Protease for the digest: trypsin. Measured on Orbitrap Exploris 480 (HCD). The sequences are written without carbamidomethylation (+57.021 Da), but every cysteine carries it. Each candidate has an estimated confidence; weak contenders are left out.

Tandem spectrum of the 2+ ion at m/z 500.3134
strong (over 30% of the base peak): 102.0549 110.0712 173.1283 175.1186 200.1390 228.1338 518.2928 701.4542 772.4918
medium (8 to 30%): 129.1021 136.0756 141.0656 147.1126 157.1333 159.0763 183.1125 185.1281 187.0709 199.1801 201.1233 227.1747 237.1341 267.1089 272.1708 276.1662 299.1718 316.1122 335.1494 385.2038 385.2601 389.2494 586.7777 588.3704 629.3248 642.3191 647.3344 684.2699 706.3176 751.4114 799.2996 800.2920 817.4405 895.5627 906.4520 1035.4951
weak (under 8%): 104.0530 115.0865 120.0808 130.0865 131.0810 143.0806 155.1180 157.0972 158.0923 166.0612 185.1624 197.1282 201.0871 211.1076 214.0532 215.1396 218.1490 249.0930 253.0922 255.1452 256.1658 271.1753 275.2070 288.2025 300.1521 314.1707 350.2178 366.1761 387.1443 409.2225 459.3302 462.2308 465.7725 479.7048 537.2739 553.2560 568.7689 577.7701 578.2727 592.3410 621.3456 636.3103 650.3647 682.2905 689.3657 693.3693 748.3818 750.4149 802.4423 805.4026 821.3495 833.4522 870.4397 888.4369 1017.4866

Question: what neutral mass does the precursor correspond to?
With 1.00728 as the proton mass, (m/z − 1.00728) × 2 = 998.612 Da.

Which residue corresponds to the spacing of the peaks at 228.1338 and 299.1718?
Between the peaks lies a gap of 71.0380, matching alanine (A), for which the residue mass is 71.0371.

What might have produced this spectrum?
NLALEALKK, 0.99

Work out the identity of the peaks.
102.0549 → E immonium
129.1021 → y1-H2O
130.0865 → y1-NH3
147.1126 → y1
200.1390 → a2
211.1076 → b2-NH3
228.1338 → b2
271.1753 → a3
275.2070 → y2
299.1718 → b3
314.1707 → int(ALE)
459.3302 → y4
588.3704 → y5
701.4542 → y6
772.4918 → y7
Apparently also in the isolation window: ILVHETGTEELTR, charge 3, m/z 499.94; its peaks: y1 175.1186, b2 227.1747, y2 276.1662, y3 389.2494, y4 518.2928, b5 592.3410, y5 647.3344, y6 748.3818, b7 750.4149, y7 805.4026, y8 906.4520, y9 1035.4951